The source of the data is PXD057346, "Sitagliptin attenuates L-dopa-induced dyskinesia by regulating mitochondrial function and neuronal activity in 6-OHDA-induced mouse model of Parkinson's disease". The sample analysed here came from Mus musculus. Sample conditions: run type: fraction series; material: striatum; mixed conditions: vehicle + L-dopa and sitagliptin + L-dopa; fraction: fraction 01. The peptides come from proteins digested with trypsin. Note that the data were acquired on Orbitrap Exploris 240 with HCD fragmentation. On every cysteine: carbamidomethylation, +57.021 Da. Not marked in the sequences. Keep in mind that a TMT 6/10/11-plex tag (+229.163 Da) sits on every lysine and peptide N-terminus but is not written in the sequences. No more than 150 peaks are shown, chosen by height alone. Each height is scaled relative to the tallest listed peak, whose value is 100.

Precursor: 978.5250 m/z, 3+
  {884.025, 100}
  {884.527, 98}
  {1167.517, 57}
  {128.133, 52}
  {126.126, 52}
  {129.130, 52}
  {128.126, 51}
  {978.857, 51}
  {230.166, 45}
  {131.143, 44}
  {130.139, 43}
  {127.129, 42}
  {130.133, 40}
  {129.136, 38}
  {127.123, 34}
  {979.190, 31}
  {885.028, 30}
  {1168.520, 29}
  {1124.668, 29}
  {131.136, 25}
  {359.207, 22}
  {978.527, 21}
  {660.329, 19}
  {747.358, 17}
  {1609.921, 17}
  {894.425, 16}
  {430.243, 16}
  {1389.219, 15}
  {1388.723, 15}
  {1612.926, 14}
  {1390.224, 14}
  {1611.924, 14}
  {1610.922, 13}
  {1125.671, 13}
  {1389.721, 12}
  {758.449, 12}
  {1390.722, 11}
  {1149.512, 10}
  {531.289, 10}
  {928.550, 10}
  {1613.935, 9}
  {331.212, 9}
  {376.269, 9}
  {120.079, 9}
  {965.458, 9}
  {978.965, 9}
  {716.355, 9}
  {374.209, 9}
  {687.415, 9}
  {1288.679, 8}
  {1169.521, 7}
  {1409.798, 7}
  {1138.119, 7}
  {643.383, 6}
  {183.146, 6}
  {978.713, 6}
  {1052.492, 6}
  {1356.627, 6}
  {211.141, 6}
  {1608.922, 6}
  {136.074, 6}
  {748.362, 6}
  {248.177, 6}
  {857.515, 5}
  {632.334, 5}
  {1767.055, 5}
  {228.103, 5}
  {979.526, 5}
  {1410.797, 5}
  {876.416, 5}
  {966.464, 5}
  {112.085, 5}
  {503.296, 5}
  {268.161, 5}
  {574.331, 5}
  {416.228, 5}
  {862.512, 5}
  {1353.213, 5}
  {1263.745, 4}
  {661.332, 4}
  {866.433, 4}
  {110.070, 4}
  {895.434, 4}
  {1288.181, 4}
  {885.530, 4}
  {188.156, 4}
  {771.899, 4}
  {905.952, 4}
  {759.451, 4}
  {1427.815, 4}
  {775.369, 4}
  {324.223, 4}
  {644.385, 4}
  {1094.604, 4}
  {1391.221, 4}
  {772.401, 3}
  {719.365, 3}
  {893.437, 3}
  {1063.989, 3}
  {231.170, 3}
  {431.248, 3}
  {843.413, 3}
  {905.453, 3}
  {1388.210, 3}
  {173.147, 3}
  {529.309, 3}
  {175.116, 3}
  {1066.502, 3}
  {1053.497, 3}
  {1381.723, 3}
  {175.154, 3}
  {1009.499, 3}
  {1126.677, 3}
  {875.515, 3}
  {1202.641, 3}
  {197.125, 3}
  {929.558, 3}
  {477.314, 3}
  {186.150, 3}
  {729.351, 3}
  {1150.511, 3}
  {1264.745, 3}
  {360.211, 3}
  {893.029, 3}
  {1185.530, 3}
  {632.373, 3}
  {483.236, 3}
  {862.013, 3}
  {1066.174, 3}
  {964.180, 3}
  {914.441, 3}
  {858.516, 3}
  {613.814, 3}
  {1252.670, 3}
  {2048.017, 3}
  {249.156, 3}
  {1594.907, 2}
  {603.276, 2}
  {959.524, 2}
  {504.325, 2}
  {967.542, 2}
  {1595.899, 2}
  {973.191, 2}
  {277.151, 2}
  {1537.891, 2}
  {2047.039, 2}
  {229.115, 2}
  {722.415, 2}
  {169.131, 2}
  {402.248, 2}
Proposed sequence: EATESFASDPILYRPVAVALD(-h2o)TK [fair, 65%]; alternatively EATESFASDPILYRPVAVALDT(-h2o)K [speculative, 20%]
Too few site-determining ions to place the modification firmly.
From protein: Pyruvate kinase PKM (Pkm, P52480)
Residues: 93-115
Fragment annotation for the leading candidate: 376.27 y1, 477.31 y2, 574.33 y3, 687.42 y4, 758.45 y5, 857.52 y6, 928.55 y7, 1124.67 y9, 722.42 y11(2+), 1767.06 y14, 884.03 y14(2+), 1252.67 y21(2+), 1288.18 y22(2+), 359.21 b1, 430.24 b2, 531.29 b3, 660.33 b4, 747.36 b5, 894.43 b6, 965.46 b7, 1052.49 b8, 1167.52 b9, 905.45 b14(2+), 1263.75 y10-NH3, 632.37 y10-NH3(2+), 875.52 y14-NH3(2+), 729.35 b5-H2O, 876.42 b6-H2O, 1149.51 b9-H2O, 331.21 a1, 402.25 a2, 503.30 a3, 632.33 a4, 719.37 a5, 866.43 a6, 978.53 parent(3+), 169.13 internal-PV-CO, 183.15 internal-PI-CO, 197.13 internal-PV, 211.14 internal-PI, 249.16 internal-LY-CO, 268.16 internal-PVA, 277.15 internal-LY, 324.22 internal-PIL, 643.38 internal-PILYR, 112.09 imm R-NH3, 120.08 imm F, 136.07 imm Y, 230.17 intact tag, 126.13 reporter ion, 127.12 reporter ion, 127.13 reporter ion, 128.13 reporter ion, 128.13 reporter ion, 129.13 reporter ion, 129.14 reporter ion, 130.13 reporter ion, 130.14 reporter ion, 131.14 reporter ion, 131.14 reporter ion, 231.17 intact tag iso1, 360.21 b1 iso1, 431.25 b2 iso1, 644.39 internal-PILYR iso1, 661.33 b4 iso1, 748.36 b5 iso1, 759.45 y5 iso1, 858.52 y6 iso1, 884.53 y14(2+) iso1, 885.03 y14(2+) iso2, 885.53 y14(2+) iso3, 895.43 b6 iso1, 905.95 b14(2+) iso1, 929.56 y7 iso1, 966.46 b7 iso1, 978.86 parent(3+) iso1, 979.19 parent(3+) iso2, 979.53 parent(3+) iso3, 1053.50 b8 iso1, 1125.67 y9 iso1, 1126.68 y9 iso2, 1150.51 b9-H2O iso1, 1168.52 b9 iso1, 1169.52 b9 iso2, 1264.75 y10-NH3 iso1, 1288.68 y22(2+) iso1